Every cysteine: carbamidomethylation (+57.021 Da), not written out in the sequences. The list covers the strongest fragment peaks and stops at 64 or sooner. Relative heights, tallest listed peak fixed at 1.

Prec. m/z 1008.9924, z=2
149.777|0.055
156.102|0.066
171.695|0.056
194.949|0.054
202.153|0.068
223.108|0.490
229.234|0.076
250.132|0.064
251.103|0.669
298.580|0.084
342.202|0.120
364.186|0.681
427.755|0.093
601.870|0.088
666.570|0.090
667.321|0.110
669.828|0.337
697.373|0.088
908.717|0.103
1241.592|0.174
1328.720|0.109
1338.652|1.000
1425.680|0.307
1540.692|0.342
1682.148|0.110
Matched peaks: 223.108: a2; 251.103: b2; 342.202: LID internal; 364.186: b3; 667.321: y5; 669.828: y11 2+; 1241.592: y10; 1338.652: y11; 1425.680: y12; 1540.692: y13
Best hit: SYLIDSPPTYNVHYGYK
Chance of being right: 0.90
Not ruled out: none close
Elemental formula: C95H133N21O28
Monoisotopic mass: 2015.9629 Da
Precursor mass error: +3.6 ppm

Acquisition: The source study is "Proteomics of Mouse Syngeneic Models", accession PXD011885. The origin of the sample is Mus musculus. Recorded for this sample: strain: 4T1; tumor type: breast cancer; extract: membrane-enriched fraction. The proteins had been digested by trypsin. The measurements used Q Exactive as the mass spectrometer and HCD for fragmentation.